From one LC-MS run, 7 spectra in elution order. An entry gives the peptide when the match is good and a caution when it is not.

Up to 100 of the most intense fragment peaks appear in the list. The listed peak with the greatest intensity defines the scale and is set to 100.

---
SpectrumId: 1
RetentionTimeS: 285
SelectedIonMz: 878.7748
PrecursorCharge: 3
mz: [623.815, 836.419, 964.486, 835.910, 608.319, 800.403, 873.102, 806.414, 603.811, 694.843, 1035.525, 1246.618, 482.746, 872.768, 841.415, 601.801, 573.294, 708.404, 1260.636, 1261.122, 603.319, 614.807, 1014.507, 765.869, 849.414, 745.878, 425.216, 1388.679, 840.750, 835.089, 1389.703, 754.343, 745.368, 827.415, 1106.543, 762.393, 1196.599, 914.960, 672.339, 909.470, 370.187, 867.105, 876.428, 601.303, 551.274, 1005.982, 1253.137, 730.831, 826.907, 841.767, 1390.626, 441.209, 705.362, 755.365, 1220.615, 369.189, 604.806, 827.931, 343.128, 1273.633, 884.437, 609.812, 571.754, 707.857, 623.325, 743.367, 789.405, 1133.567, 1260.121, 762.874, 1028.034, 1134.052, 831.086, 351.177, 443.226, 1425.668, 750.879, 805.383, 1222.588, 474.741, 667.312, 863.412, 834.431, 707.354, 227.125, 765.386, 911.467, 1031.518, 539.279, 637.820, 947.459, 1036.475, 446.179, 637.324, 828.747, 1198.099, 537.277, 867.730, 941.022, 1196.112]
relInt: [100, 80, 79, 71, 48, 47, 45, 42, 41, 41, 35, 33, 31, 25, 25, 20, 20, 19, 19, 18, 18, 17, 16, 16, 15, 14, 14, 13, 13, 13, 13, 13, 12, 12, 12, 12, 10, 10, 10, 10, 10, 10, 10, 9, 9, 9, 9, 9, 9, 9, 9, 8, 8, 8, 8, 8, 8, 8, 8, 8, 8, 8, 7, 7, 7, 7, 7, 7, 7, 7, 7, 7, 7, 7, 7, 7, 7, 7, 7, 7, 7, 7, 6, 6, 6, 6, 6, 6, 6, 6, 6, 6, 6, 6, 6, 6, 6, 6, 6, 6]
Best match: RPDPAAPTPQNTPANAAPISSHAQQP - 99%
Modified residues: none
Calculated mass: 2633.2946 Da
Protein match: Nucleosome assembly protein (CHGG_07789, Q2GW65)
Protein positions: 9-34
Identified fragments: b3-H2O (351.177), b3 (369.189), y8-H2O²⁺ (425.216), int TPQN (441.209), y4 (443.226), y9²⁺ (482.746), b5 (537.277), b11²⁺ (573.294), y12-H2O²⁺ (601.801), b6 (608.319), b12-H2O²⁺ (614.807), b12²⁺ (623.815), y13-H2O²⁺ (637.324), y13-NH3²⁺ (637.820), y6 (667.312), b13²⁺ (672.339), y14²⁺ (694.843), b7 (705.362), b14²⁺ (707.857), y15²⁺ (745.368), y7 (754.343), b16²⁺ (800.403), b8 (806.414), b17-H2O²⁺ (826.907), b17-NH3²⁺ (827.415), b17²⁺ (835.910), b17²⁺ iso1 (836.419), y8-H2O (849.414), parent-H2O³⁺ (872.768), parent-NH3³⁺ (873.102), b18²⁺ (884.437), y18²⁺ (914.960), y9-NH3 (947.459), y9 (964.486), b10-NH3 (1014.507), b21²⁺ (1028.034), b10 (1031.518), y10 (1035.525), y11 (1106.543), y23²⁺ (1133.567), b24²⁺ (1196.112), y12 (1220.615), b12 (1246.618), b25²⁺ (1260.121), y13-H2O (1273.633), y14 (1388.679)

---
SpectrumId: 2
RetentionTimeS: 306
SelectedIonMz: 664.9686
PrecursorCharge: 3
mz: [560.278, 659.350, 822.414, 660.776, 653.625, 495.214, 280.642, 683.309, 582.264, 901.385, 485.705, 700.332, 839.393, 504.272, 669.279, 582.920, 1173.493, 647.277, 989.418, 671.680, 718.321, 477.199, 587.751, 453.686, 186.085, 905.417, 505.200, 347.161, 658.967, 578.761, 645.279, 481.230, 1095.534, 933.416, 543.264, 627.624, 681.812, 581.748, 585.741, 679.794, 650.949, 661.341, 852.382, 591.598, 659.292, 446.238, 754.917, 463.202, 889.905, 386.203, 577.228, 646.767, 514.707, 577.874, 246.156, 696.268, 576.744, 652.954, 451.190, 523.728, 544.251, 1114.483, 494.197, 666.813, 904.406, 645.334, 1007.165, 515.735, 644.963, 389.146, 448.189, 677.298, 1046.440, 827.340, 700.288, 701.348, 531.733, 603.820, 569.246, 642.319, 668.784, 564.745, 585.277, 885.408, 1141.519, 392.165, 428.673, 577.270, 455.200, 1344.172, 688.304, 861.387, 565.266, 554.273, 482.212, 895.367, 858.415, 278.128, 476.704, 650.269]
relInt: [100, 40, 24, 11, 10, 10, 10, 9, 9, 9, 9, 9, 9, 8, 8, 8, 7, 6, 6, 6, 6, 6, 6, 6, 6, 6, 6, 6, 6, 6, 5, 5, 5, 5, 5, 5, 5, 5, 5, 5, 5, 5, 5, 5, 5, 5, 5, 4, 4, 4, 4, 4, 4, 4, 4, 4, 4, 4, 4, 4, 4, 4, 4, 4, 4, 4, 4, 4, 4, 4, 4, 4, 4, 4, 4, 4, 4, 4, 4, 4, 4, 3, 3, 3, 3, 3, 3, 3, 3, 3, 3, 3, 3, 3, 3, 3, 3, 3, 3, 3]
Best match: NAHSATTWSGQYEGGAEAR - 35%
Identified fragments: b2 (186.085), y2 (246.156), y6²⁺ (280.642), b4-H2O (392.165), y4 (446.238), b5-H2O (463.202), y9-NH3²⁺ (482.212), y6 (560.278), b6 (582.264), y12-NH3²⁺ (647.277), parent-H2O³⁺ (658.967), parent-NH3³⁺ (659.292), b7 (683.309), y8 (852.382), b18-NH3²⁺ (901.385), y17²⁺ (904.406), b11 (1141.519)

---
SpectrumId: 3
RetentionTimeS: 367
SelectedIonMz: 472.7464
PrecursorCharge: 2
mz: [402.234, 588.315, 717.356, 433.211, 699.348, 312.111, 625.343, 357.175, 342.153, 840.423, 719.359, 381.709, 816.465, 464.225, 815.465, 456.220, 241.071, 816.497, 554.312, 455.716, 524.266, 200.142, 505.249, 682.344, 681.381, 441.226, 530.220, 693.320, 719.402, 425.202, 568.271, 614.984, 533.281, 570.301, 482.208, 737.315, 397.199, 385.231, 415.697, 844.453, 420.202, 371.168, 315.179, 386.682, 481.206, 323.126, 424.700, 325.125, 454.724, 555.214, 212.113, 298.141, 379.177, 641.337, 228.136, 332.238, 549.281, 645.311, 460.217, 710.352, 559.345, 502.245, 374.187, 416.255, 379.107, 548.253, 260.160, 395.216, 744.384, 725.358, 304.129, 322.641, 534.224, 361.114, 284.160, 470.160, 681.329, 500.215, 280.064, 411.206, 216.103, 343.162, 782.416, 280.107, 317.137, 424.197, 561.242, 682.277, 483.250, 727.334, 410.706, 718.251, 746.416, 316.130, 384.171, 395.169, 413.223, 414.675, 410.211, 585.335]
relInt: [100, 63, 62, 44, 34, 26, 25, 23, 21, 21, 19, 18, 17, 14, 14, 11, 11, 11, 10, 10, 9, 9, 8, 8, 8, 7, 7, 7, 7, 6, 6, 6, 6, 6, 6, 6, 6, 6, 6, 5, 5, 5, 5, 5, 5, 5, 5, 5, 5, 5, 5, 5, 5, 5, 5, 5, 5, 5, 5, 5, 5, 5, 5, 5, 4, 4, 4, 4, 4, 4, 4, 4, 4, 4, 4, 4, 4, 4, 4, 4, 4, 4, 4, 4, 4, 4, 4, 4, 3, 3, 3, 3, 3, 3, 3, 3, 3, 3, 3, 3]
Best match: NLEWPSAK - 90%
Modified residues: none
Calculated mass: 943.4763 Da
Protein match: Beta-xylanase (CHGG_03680, Q2H7X4)
Protein positions: 158-165
Identified fragments: a2 (200.142), b2 (228.136), b3 (357.175), int WPS (371.168), y4 (402.234), parent-NH3²⁺ (464.225), int EWPS (500.215), y5-H2O (570.301), y5 (588.315), y6-H2O (699.348), y6 (717.356), b6 (727.334)

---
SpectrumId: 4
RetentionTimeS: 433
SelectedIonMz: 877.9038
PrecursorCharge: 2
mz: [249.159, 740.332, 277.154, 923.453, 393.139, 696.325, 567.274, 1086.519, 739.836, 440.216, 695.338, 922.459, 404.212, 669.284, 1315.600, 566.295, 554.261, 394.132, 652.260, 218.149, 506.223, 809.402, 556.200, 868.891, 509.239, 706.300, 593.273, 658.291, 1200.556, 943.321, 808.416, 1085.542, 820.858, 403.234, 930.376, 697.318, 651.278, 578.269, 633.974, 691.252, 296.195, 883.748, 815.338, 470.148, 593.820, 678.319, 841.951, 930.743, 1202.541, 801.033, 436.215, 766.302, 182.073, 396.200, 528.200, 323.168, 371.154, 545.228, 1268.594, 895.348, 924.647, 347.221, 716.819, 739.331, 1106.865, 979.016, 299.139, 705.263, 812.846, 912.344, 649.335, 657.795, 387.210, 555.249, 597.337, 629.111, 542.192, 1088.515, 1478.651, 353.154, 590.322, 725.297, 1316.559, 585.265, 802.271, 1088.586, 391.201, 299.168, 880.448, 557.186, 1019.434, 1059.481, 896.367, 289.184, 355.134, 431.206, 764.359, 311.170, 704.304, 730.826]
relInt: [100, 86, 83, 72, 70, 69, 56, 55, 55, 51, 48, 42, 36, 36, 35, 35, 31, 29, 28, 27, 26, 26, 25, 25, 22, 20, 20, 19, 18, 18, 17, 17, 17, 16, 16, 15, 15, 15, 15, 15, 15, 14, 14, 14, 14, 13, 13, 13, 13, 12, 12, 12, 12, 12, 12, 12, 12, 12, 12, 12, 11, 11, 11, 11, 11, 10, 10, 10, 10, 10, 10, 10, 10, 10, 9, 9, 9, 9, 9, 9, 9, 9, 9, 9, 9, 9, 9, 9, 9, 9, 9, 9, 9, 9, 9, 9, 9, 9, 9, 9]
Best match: LYYNDYNLEYNAAK picked at isotope +1 - 75% or LYYNDYNLEYN[Deamidated]AAK - 10%
Protein match: Beta-xylanase (CHGG_00030, Q2HIC4)
Protein positions: 186-199
Identified fragments (first sequence): y2 (218.149), a2 (249.159), b2 (277.154), y3 (289.184), int YND (393.139), y7-NH3²⁺ (396.200), y4 (403.234), b3 (440.216), int DYNL (506.223), b4 (554.261), int YYND (556.200), y5 (566.295), b5-H2O (651.278), b5-NH3 (652.260), y11²⁺ (657.795), y11²⁺ iso1 (658.291), b5 (669.284), y6-NH3 (678.319), y6 (695.338), y12-NH3²⁺ (730.826), y12²⁺ (739.331), y12²⁺ iso1 (739.836), y12²⁺ iso2 (740.332), y7 (808.416), b6-NH3 (815.338), y13²⁺ (820.858), parent-NH3²⁺ (868.891), y8 (922.459), b8 (1059.481), y9 (1085.542), y10 (1200.556)

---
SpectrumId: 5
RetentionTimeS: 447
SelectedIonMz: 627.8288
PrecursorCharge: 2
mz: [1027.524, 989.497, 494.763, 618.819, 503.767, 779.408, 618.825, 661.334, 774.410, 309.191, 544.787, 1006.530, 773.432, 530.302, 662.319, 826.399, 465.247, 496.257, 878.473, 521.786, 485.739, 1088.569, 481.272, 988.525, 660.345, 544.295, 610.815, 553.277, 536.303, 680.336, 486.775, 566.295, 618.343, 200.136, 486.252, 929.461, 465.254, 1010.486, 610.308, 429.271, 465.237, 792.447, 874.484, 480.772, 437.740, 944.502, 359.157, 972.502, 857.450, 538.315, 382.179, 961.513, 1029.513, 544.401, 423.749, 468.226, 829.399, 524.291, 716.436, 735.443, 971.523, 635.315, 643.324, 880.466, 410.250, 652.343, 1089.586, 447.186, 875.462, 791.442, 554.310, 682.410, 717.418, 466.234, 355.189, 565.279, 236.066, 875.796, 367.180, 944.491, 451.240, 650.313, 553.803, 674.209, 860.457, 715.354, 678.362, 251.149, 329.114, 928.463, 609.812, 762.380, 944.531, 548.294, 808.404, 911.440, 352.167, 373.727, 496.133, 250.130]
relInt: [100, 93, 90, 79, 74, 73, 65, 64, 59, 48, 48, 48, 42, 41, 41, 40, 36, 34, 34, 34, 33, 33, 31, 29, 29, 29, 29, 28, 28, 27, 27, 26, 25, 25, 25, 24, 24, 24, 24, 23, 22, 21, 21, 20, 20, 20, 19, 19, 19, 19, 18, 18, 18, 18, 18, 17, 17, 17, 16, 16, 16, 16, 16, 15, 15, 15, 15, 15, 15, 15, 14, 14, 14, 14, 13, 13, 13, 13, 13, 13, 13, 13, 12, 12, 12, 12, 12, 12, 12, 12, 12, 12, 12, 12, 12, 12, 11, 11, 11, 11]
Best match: QVVVDHITNVM - 99%
Modified residues: none
Calculated mass: 1253.6438 Da
Protein match: Beta-xylanase (CHGG_03680, Q2H7X4)
Protein positions: 89-99
Identified fragments: a2 (200.136), int HI (251.149), b3-H2O (309.191), b8-H2O²⁺ (437.740), y4-NH3 (447.186), int VDHI (465.247), b9-H2O²⁺ (494.763), b9²⁺ (503.767), b10-H2O²⁺ (544.295), b10-NH3²⁺ (544.787), parent-H2O²⁺ (618.825), b6-H2O (660.345), b6-NH3 (661.334), b6 (678.362), b7-H2O (773.432), b7-NH3 (774.410), b7 (791.442), y7 (829.399), b8-H2O (874.484), b8-NH3 (875.462), y8-NH3 (911.440), y8 (928.463), b9-H2O (988.525), b9-NH3 (989.497), b9 (1006.530), y9-NH3 (1010.486), y9 (1027.524), b10-NH3 (1088.569)

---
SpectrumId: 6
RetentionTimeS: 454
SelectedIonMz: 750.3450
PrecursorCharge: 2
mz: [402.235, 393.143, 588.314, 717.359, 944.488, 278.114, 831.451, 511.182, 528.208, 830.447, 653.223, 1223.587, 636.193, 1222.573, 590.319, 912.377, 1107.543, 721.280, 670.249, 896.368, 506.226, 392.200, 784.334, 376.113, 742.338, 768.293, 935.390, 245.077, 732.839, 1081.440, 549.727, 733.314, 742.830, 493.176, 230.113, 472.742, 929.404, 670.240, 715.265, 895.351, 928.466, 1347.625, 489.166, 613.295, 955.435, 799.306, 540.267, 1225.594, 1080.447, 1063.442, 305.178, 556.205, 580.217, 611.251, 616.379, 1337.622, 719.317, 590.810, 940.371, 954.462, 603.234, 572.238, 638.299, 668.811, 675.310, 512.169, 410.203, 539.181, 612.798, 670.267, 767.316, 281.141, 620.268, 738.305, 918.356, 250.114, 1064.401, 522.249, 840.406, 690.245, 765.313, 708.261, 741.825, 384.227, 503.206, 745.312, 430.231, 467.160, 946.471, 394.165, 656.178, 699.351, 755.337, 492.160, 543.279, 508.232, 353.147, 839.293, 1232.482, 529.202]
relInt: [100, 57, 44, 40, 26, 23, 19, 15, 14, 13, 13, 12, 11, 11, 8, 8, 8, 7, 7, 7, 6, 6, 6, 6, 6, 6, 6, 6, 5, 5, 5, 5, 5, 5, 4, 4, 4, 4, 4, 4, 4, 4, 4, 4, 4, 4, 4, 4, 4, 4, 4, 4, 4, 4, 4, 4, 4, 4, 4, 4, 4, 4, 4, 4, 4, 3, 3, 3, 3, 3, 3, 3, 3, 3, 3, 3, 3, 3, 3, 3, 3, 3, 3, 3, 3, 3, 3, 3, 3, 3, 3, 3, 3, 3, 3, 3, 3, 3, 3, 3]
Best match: YNDYNLEWPSAK - 99%
Modified residues: none
Calculated mass: 1498.6729 Da
Protein match: Beta-xylanase (CHGG_03680, Q2H7X4)
Protein positions: 154-165
Identified fragments: a2 (250.114), b2 (278.114), y3 (305.178), b3-NH3 (376.113), y4-H2O (384.227), b3 (393.143), y4 (402.235), y8²⁺ (472.742), int DYNL (506.226), a4 (528.208), b4-NH3 (539.181), b4 (556.205), y5 (588.314), b5-NH3 (653.223), y11²⁺ (668.811), b5 (670.249), y6-H2O (699.351), y6 (717.359), parent-NH3²⁺ (741.825), b6-H2O (765.313), y7 (830.447), b7-NH3 (895.351), b7 (912.377), y8 (944.488), b8-H2O (1080.447), b8-NH3 (1081.440), y9 (1107.543), y10 (1222.573), y10 iso1 (1223.587)

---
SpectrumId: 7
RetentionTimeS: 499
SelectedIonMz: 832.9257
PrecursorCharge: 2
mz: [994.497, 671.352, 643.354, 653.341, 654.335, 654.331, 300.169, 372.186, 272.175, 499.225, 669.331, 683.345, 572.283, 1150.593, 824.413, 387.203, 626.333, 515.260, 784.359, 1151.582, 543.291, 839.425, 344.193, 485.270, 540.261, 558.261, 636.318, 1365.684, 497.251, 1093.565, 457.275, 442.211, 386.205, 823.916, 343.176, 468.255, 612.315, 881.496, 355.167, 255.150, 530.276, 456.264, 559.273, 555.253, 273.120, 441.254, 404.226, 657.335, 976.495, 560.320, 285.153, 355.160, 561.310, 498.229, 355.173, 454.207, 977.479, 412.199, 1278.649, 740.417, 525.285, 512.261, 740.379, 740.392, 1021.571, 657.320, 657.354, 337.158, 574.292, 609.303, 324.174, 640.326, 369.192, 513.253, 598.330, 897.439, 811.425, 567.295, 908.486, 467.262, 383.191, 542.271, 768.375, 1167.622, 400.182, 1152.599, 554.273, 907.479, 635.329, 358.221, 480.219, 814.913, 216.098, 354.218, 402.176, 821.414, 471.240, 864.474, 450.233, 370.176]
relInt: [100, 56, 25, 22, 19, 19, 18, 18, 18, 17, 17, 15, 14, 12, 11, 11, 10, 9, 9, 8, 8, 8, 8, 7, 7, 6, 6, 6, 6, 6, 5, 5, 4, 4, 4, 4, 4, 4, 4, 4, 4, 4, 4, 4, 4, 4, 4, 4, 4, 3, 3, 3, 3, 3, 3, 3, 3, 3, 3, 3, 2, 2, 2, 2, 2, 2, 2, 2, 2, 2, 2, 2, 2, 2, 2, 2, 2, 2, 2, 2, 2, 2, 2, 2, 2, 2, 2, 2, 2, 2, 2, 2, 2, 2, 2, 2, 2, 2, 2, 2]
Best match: WLSQGVPIDGIGSQAH - 99%
Modified residues: none
Calculated mass: 1663.8318 Da
Protein match: Beta-xylanase (CHGG_00304, Q2HHK0)
Protein positions: 269-284
Identified fragments: int SQ (216.098), a2 (272.175), int SQG (273.120), b2 (300.169), y3 (355.173), b3-H2O (369.192), int SQGV (372.186), int PIDG (383.191), int LSQG (386.205), b3 (387.203), y4 (442.211), b4-H2O (497.251), b4-NH3 (498.229), y5 (499.225), b4 (515.260), b5-H2O (554.273), b5-NH3 (555.253), b5 (572.283), y6 (612.315), a6 (643.354), b6-H2O (653.341), b6-NH3 (654.331), y7 (669.331), b6 (671.352), y14²⁺ (683.345), y8 (784.359), parent-H2O²⁺ (823.916), parent-NH3²⁺ (824.413), b8-NH3 (864.474), b8 (881.496), y9 (897.439), y10-H2O (976.495), y10-NH3 (977.479), y10 (994.497), y11 (1093.565), y12 (1150.593), y13 (1278.649), y14 (1365.684)

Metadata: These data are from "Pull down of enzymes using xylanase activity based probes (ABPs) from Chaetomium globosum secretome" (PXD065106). The sample under study is from Chaetomium globosum. Secretome reacted with probe 3-Bio or DMSO, acetone precipitated, captured on streptavidin magnetic beads, washed, trypsin digested on beads, EvoTip, timsTOF HT LC-MS/MS. Recorded for this sample: material: secretome; medium: Mandels medium with 10 g/L arabinoxylan; extract: streptavidin bead pull-down, tryptic digest. The proteins were cleaved with trypsin. The measurements were made on timsTOF HT.